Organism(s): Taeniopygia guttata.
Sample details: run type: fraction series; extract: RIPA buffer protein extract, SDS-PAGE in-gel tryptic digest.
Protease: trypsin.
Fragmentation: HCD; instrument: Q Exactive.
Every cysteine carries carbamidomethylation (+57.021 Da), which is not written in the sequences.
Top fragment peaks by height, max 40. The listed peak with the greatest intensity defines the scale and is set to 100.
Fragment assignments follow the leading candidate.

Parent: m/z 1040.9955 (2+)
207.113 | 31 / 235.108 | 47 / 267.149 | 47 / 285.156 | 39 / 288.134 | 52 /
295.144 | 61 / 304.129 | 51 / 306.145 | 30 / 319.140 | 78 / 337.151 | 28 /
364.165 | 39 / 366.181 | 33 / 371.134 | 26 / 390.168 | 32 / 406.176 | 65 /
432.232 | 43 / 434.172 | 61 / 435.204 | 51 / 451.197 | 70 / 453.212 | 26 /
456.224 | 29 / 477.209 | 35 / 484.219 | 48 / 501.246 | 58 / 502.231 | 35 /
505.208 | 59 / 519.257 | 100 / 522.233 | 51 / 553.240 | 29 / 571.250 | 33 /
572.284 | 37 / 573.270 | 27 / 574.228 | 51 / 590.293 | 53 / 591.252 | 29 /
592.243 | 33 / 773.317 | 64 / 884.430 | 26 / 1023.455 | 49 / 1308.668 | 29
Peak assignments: no ion series assigned
Assignment: no peptide assigned
Measured neutral mass: 2079.976 Da